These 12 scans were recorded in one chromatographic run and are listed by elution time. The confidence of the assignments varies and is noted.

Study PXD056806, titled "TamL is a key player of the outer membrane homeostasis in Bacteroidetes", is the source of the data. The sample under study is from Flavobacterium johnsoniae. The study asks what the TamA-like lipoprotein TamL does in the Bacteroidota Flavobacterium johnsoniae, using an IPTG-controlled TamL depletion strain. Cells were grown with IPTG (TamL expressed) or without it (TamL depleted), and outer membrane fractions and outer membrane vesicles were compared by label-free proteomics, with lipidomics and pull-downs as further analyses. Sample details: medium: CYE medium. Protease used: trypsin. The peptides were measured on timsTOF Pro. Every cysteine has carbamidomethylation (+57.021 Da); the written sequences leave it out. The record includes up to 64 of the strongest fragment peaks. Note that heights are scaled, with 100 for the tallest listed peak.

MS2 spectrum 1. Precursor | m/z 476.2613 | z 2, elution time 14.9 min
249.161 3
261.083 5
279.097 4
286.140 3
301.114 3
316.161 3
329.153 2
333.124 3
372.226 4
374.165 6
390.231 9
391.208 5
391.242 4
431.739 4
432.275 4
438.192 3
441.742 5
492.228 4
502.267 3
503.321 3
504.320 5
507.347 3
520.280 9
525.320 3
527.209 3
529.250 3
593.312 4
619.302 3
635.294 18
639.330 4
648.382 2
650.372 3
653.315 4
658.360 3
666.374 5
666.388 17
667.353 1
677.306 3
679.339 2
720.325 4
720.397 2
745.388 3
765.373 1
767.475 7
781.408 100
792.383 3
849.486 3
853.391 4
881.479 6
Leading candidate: AVDYLKDK (secure)
Protein: Translation initiation factor IF-2 (infB, A5FJF9); Measured neutral mass: 950.508 Da
Explained peaks: 279.097 (int DY), 286.140 (b3), 372.226 (y3-18), 390.231 (y3), 391.208 (y6^2), 431.739 (y7-18^2), 503.321 (y4), 520.280 (int DYLK), 648.382 (y5-18), 666.388 (y5), 781.408 (y6)

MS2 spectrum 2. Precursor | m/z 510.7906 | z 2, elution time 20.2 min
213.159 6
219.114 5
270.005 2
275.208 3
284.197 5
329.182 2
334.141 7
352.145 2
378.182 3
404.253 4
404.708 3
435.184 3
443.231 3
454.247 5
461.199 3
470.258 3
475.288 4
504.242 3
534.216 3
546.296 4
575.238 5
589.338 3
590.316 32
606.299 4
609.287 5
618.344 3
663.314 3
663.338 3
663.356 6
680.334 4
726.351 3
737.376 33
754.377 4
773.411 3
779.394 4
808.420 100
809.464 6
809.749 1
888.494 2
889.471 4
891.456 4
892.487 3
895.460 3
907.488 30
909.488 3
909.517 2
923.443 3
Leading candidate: IVAFDAEKK (secure)
Protein: FAD-binding oxidoreductase (SAMN05444388_102371, A0A1M5J458); Measured neutral mass: 1019.567 Da
Explained peaks: 213.159 (b2), 219.114 (int AF), 275.208 (y2), 284.197 (b3), 329.182 (int AEK), 334.141 (int AFD), 404.253 (y3), 404.708 (y7^2), 454.247 (y8^2), 475.288 (y4), 546.296 (b5), 590.316 (y5), 737.376 (y6), 808.420 (y7), 889.471 (y8-18), 907.488 (y8)

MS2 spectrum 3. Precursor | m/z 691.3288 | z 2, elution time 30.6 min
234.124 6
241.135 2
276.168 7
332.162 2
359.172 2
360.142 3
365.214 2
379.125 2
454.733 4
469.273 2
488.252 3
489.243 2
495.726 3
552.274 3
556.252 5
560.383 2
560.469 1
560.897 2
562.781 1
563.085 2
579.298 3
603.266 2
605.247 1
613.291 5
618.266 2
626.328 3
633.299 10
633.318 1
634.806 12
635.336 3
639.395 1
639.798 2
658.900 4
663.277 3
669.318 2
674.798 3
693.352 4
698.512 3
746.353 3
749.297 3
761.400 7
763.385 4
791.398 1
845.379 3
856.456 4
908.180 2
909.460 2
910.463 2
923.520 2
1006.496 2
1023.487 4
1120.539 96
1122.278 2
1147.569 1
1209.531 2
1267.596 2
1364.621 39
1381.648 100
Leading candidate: NFPDFKQNDTR (secure)
Protein: Uroporphyrinogen-III synthase (SAMN05444388_11178, A0A1M7EYF5); Measured neutral mass: 1380.643 Da
Explained peaks: 234.124 (a2), 276.168 (y2), 359.172 (b3), 454.733 (y7^2), 488.252 (int PDFK), 603.266 (b5-18), 633.299 (y5), 761.400 (y6), 1023.487 (y8), 1120.539 (y9), 1267.596 (y10), 1381.648 (precursor)

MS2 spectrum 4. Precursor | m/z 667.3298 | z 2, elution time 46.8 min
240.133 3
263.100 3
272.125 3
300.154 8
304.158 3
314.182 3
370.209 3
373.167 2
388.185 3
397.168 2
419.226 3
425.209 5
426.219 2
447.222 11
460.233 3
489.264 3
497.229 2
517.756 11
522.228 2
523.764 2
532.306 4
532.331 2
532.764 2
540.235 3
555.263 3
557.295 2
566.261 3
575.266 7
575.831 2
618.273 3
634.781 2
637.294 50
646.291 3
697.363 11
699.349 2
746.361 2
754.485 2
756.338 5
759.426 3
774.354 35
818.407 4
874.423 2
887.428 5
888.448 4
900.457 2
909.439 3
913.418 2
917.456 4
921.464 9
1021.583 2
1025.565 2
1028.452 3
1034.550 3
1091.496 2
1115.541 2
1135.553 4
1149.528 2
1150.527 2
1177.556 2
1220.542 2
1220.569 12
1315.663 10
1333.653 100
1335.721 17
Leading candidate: IADFIHPDYSR (secure)
Protein: Diacylglycerol kinase (ATP) (SAMN05444388_106151, A0A1M7CG43); Measured neutral mass: 1332.645 Da
Explained peaks: 263.100 (int DF), 300.154 (b3), 419.226 (a4), 425.209 (y3), 447.222 (b4), 517.756 (y8^2), 522.228 (y4-18), 540.235 (y4), 566.261 (y9-18^2), 575.266 (y9^2), 637.294 (y5), 697.363 (b6), 756.338 (y6-18), 774.354 (y6), 887.428 (y7), 909.439 (b8), 1149.528 (y9), 1150.527 (y9 iso1), 1220.569 (y10), 1333.653 (precursor)

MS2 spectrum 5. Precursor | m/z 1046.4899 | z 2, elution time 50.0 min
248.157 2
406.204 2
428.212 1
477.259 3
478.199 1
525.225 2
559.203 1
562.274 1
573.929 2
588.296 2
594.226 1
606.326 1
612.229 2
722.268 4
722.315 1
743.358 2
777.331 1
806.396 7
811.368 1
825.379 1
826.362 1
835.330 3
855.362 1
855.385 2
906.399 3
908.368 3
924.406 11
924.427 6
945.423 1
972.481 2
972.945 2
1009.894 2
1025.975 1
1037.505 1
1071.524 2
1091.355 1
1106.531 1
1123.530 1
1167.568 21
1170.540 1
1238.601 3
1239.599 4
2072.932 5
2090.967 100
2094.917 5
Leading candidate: FGYEDQLAPTYSNQTQTK isolated at M+1 (probable)
Measured neutral mass: 2090.965 Da (M+1 peak)
Explained peaks: 248.157 (y2), 428.212 (int DQLA), 477.259 (y4), 588.296 (y5-17), 594.226 (b5-18), 612.229 (b5), 722.268 (b6-18), 806.396 (y7), 906.399 (b8-18), 924.406 (b8), 1167.568 (y10), 1238.601 (y11), 1239.599 (y11 iso1), 2090.967 (precursor)

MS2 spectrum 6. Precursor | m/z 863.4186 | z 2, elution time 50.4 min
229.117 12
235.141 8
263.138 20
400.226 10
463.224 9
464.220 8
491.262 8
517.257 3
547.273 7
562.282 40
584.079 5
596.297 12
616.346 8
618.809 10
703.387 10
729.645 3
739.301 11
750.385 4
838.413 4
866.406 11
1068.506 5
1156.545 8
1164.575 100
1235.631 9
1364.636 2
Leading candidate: YVVEAPSNYSQAELR (probable)
Protein: Cobalt-zinc-cadmium resistance protein CzcA (SAMN05444388_11475, A0A1M5UNZ8); Measured neutral mass: 1724.823 Da
Explained peaks: 229.117 (int VE), 235.141 (a2), 263.138 (b2), 400.226 (y3-17), 562.282 (b5), 616.346 (y5), 703.387 (y6), 1164.575 (y10), 1364.636 (y12)

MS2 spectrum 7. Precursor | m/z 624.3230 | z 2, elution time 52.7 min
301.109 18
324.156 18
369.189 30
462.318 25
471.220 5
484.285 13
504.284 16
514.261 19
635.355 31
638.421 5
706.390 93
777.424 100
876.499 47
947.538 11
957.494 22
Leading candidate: GENAVAAEFIAR (probable)
Protein: Aspartate kinase (SAMN05444388_105322, A0A1M5PCB8); Measured neutral mass: 1246.631 Da
Explained peaks: 301.109 (b3), 471.220 (b5), 635.355 (y5), 706.390 (y6), 777.424 (y7), 876.499 (y8), 947.538 (y9)

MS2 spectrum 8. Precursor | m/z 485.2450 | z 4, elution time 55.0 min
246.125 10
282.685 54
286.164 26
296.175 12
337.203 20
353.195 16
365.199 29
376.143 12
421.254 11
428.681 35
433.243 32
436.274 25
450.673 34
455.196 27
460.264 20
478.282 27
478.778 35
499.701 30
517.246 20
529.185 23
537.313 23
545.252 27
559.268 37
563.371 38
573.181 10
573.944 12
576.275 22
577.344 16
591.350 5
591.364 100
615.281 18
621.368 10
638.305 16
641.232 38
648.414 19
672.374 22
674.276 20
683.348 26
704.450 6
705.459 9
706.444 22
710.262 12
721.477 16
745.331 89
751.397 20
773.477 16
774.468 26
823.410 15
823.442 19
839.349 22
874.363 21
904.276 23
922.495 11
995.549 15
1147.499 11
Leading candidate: TVIGHLGIICEADGMHSK (probable)
Protein: NLP/P60 protein (Fjoh_4966, A5FA04); Measured neutral mass: 1936.951 Da
Explained peaks: 353.195 (y3-18), 428.681 (y8-18^2), 559.268 (y5), 621.368 (b6), 745.331 (y7), 773.477 (b8-18), 874.363 (y8), 1147.499 (y10)

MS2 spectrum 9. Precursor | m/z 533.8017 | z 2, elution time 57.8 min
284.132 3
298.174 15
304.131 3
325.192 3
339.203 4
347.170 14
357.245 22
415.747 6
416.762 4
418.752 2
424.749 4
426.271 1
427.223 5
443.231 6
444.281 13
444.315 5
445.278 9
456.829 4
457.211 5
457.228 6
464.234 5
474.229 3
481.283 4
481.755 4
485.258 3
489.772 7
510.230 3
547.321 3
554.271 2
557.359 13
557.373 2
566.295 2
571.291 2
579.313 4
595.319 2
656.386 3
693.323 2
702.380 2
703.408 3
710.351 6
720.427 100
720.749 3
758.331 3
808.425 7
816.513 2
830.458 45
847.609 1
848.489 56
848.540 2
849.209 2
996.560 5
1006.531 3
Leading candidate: AFQYLSPIK (secure)
Protein: TonB-linked outer membrane protein, SusC/RagA family (SAMN05444388_10926, A0A1M5RVJ0); Measured neutral mass: 1065.589 Da
Explained peaks: 298.174 (int LSP), 347.170 (b3), 357.245 (y3), 415.747 (y7-18^2), 424.749 (y7^2), 426.271 (y4-18), 444.281 (y4), 489.772 (y8-17^2), 510.230 (b4), 557.359 (y5), 693.323 (b6-17), 703.408 (y6-17), 710.351 (b6), 720.427 (y6), 848.489 (y7)

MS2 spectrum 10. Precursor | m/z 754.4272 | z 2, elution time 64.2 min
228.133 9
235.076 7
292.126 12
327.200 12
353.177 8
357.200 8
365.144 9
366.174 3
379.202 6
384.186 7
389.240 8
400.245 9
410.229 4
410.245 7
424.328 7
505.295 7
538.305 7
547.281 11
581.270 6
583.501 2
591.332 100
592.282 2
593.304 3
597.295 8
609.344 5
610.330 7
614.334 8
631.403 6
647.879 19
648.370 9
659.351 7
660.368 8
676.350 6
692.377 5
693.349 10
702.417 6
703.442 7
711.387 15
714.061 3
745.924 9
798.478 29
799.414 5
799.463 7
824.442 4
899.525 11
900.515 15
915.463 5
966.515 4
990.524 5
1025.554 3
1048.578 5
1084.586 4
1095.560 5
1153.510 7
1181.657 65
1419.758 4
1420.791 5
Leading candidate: VNLPNATPAQILEK (secure)
Measured neutral mass: 1506.840 Da
Explained peaks: 228.133 (int NL), 327.200 (b3), 389.240 (y3), 410.245 (int PAQI), 538.305 (b5), 591.332 (y11^2), 609.344 (b6), 647.879 (y12^2), 692.377 (b7-18), 693.349 (b7-17), 745.924 (precursor-17^2), 798.478 (y7), 899.525 (y8), 1084.586 (y10), 1181.657 (y11)

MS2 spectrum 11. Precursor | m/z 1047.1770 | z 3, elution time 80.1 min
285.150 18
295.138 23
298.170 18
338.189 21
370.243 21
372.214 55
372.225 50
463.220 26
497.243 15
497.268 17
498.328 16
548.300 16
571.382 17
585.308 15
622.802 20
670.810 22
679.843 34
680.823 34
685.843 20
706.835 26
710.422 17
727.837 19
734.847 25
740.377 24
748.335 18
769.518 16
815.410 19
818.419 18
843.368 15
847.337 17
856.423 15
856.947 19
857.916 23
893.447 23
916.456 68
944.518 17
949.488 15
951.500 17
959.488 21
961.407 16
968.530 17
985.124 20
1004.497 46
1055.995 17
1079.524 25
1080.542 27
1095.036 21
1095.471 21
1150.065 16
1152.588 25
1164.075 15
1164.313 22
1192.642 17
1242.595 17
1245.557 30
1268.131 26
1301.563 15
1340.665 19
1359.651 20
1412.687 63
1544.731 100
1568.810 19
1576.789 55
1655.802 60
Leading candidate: AVNLGEDTDTTGAIAGGLAGIYYGIENMPQK (uncertain)
Measured neutral mass: 3138.509 Da
Explained peaks: 372.225 (y3), 818.419 (y15-18^2), 916.456 (y8), 1079.524 (y9), 1242.595 (y10), 1245.557 (b13), 1412.687 (y12)

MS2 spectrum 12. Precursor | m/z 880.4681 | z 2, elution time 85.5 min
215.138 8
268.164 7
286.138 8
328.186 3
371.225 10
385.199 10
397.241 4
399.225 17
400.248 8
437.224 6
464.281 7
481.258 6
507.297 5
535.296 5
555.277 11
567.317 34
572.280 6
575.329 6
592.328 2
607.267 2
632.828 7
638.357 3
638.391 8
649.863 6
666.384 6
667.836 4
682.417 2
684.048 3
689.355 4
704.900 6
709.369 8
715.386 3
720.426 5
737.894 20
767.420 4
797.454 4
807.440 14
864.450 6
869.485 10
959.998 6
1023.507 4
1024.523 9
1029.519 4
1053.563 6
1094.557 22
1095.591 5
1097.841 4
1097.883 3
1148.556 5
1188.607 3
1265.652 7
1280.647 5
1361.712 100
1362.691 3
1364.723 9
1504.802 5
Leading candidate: GLDLPAVASEVLDFWK (probable)
Protein: Isoleucine--tRNA ligase (ileS, A0A1M5S454); Measured neutral mass: 1758.922 Da
Explained peaks: 268.164 (int PAV), 286.138 (b3), 328.186 (int VLD), 399.225 (b4), 555.277 (int PAVASE), 567.317 (b6), 632.828 (y11^2), 638.391 (a7), 666.384 (b7), 737.894 (y13^2), 807.440 (y6), 1023.507 (y8), 1094.557 (y9), 1361.712 (y12)